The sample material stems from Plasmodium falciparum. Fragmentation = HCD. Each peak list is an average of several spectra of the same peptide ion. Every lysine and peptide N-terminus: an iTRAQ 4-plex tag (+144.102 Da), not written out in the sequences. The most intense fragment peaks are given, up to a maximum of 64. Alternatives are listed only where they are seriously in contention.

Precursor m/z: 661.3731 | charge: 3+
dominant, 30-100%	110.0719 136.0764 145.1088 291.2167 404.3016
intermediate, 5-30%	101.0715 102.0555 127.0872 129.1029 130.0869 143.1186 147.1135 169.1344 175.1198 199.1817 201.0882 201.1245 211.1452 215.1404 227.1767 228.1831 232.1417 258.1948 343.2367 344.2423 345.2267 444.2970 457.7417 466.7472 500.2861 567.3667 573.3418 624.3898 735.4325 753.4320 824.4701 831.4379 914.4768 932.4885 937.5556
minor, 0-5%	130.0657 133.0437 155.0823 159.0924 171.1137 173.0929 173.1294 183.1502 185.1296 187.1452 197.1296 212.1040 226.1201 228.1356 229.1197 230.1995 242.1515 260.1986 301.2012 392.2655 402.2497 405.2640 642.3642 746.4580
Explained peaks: 291.2167 y1 +K; 404.3016 y2 +L; 567.3667 y3 +Y; 624.3898 y4 +G; 753.4320 y5 +E; 824.4701 y6 +A; 937.5556 y7 +I; 232.1417 b1 +S; 345.2267 b2 +L; 444.2970 b3 +V; 573.3418 b4 +E; 831.4379 b7 +SGN; 932.4885 b8 +T; 642.3642 b5-18; 914.4768 b8-18; 173.0929 int. AE-28; 185.1296 int. IA; 187.1452 int. TL-28; 197.1296 int. TL-18; 199.1817 int. LI-28; 201.0882 int. AE; 201.1245 int. VE-28; 215.1404 int. TL; 227.1767 int. LI; 229.1197 int. VE; 102.0555 E immonium; 136.0764 Y immonium; 145.1088 intact tag
Best candidate: SLVESGNTLIAEGYLK (prob. 0.99)
Theoretical neutral mass: 1981.0975 Da